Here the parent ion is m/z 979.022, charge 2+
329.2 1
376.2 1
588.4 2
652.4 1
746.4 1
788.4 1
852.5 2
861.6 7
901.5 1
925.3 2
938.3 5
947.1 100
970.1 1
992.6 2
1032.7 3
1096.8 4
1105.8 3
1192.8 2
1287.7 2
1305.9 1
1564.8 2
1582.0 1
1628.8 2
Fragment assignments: 376.2: y1, 652.4: y3, 852.5: y5, 1096.8: y7, 1628.8: y12, 746.4: b5, 861.6: b6, 992.6: b7, 1105.8: b8, 1287.7: b10-H2O, 1564.8: b12-NH3
Top hit: [TMT6plex]-VTTSQDMLSIM[Oxidation]EK[TMT6plex]
Reliability: confident, 99%
Modifications: a TMT 6/10/11-plex tag on the N-terminus, oxidation on M11 and a TMT 6/10/11-plex tag on K13
Formula: C77[13C]8H147N17[15N]2O28S2
Calculated monoisotopic mass: 1956.0313 Da
Observed mass: 1956.029 Da

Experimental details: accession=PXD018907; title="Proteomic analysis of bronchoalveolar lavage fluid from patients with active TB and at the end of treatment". The specimen is from Homo sapiens. Recorded for this sample: material: bronchoalveolar lavage fluid supernatant; mixed groups: active TB pretreatment and end of treatment in one TMT set; extract: albumin and IgG depleted, C18 StageTip fractionated peptides; fraction: fraction 4. enzyme=trypsin. Which instrument and fragmentation? Orbitrap Fusion Lumos and CID. Fragment tolerance: 0.5 m/z.